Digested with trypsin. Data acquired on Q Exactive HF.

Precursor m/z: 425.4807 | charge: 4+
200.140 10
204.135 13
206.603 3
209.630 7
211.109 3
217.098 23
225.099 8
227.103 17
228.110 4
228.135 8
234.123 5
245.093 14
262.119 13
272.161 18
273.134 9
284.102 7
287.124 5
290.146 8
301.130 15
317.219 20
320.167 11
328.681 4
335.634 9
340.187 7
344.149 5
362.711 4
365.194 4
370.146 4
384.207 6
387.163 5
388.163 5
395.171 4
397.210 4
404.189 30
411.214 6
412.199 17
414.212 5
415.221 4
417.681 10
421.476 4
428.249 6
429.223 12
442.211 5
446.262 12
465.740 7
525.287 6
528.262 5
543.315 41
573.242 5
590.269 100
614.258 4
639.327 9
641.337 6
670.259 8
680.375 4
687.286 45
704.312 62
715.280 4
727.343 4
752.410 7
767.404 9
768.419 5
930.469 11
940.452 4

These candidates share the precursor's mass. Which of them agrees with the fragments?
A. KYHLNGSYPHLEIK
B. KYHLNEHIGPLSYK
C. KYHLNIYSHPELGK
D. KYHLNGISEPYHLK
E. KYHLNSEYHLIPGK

Candidate C: KYHLNIYSHPELGK. Matched b and y ion counts: 2 for A, 3 for B, 12 for C, 2 for D and 3 for E.

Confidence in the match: 99%
Interpreted peaks: 204.135 -> y2 | 317.219 -> y3 | 446.262 -> y4 | 543.315 -> y5 | 272.161 -> y5++ | 680.375 -> y6 | 767.404 -> y7 | 384.207 -> y7++ | 930.469 -> y8 | 465.740 -> y8++ | 429.223 -> b3 | 328.681 -> b5++ | 428.249 -> y4-H2O | 411.214 -> b3-H2O | 412.199 -> b3-NH3 | 206.603 -> b3-NH3++ | 525.287 -> b4-NH3 | 639.327 -> b5-NH3 | 320.167 -> b5-NH3++ | 752.410 -> b6-NH3 | 340.187 -> int. PEL | 365.194 -> int. HLN | 388.163 -> int. YSH | 397.210 -> int. PELG | 414.212 -> int. YHL | 528.262 -> int. YHLN